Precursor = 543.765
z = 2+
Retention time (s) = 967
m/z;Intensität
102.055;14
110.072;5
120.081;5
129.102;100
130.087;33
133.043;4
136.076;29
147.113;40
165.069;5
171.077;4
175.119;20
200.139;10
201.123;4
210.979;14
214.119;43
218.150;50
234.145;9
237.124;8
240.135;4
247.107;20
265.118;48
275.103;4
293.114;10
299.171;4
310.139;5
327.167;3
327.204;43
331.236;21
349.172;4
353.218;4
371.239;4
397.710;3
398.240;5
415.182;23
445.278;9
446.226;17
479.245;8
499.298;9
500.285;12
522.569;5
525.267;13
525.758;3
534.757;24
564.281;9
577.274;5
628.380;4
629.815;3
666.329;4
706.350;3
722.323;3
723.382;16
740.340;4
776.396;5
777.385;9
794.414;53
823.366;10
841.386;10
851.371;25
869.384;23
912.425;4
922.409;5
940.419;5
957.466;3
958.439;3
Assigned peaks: 147.113: y1+, 218.150: y2+, 723.382: y6+, 794.414: y7+, 397.710: y7++, 479.245: y8++, 293.114: b2+, 577.274: b5+, 740.340: b6+, 869.384: b7+, 940.419: b8+, 129.102: y1-H2O+, 130.087: y1-NH3+, 200.139: y2-H2O+, 201.123: y2-NH3+, 706.350: y6-NH3+, 777.385: y7-NH3+, 275.103: b2-H2O+, 722.323: b6-H2O+, 851.371: b7-H2O+, 922.409: b8-H2O+, 102.055: a1+, 265.118: a2+, 841.386: a7+, 912.425: a8+, 534.757: parent-H2O++, 136.076: imm. Y
Best match: EYAGRYEAK [0.99]
Calculated mass: 1085.5142 Da
Matched intensity: 60%
Protein match: Phosphatidylglycerol lysyltransferase C-terminal domain-containing protein (CD630_24770, Q182G5)
Organism: Clostridioides difficile
Residues the ladder does not order: G4-R5

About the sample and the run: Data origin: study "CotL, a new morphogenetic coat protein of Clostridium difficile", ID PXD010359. Taxon: Clostridioides difficile 630. Proteins were proteolysed with trypsin. Fragment spectra were generated by HCD and measured on Q Exactive HF.